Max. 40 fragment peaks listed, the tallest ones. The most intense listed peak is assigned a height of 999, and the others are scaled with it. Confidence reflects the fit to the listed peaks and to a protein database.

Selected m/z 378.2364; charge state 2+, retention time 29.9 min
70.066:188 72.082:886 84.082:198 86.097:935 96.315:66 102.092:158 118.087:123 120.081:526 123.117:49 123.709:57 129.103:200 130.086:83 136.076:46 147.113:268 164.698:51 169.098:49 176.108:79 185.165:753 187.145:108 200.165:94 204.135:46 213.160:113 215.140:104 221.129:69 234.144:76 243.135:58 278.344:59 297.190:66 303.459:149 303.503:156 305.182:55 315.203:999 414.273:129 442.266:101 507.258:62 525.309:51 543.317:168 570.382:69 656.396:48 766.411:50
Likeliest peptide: VIEVPAK, 99%
Theoretical neutral mass: 754.4589 Da; Mass error: -0.9 ppm; Bonds covered: 5 of 6; Protein's organism: Drosophila melanogaster
Fragment matches: 70.066 = imm. P, 72.082 = imm. V, 84.082 = imm. K-17, 86.097 = imm. L/I, 129.103 = y_1-18, 130.086 = y_1-17, 147.113 = y_1, 169.098 = internal PA, 185.165 = a_2, 213.160 = b_2, 215.140 = internal IE-28, 243.135 = internal IE, 297.190 = y_3-18, 315.203 = y_3, 414.273 = y_4, 525.309 = y_5-18, 543.317 = y_5, 656.396 = y_6

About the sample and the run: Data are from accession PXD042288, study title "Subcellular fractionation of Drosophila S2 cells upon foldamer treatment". Species of origin: Drosophila melanogaster. Recorded for this sample: material: cultured cells; medium: Schneider's Drosophila medium; time: 48 h. Protease: trypsin. Note that the data were acquired on Q Exactive HF with HCD fragmentation.